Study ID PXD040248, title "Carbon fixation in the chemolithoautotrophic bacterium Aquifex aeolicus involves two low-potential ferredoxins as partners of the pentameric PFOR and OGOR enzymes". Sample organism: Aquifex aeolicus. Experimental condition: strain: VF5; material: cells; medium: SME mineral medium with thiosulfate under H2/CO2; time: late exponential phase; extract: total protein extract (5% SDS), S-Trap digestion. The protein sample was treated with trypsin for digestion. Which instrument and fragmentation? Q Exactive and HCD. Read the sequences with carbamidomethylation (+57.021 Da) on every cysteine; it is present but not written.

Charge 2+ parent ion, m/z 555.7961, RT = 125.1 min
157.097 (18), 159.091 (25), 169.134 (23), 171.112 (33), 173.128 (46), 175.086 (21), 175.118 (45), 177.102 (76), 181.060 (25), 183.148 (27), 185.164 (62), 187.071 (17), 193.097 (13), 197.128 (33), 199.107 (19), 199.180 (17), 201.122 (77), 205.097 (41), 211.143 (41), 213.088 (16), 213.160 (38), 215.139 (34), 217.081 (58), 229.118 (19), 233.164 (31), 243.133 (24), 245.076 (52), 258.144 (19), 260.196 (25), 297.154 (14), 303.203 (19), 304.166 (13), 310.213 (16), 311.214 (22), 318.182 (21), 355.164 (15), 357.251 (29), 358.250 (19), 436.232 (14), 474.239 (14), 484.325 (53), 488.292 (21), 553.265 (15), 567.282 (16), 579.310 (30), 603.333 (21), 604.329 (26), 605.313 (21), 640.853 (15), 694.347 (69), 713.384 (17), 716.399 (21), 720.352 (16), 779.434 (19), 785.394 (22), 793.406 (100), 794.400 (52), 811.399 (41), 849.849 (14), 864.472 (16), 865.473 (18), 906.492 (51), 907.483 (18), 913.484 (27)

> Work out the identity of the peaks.
y3 at 303.20 | y5 at 579.31 | y6 at 694.35 | y7 at 793.41 | y8 at 906.49 | b2 at 205.10 | b3 at 318.18 | a2 at 177.10

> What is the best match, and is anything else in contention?
GFIVDFEGVK 0.99

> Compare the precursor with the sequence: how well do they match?
The mass error is +1.7 ppm, as the calculated m/z is 555.7951.

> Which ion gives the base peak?
At m/z 793.406 the ion is y7, which denotes the last 7 residues (VDFEGVK), charge 1+.

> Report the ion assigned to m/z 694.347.
The peak at m/z 694.347 is assigned to y6, which represents the last 6 residues (DFEGVK), charge 1+.

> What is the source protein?
Small ribosomal subunit protein bS1 (rpsA, O67462), residues 113 to 122.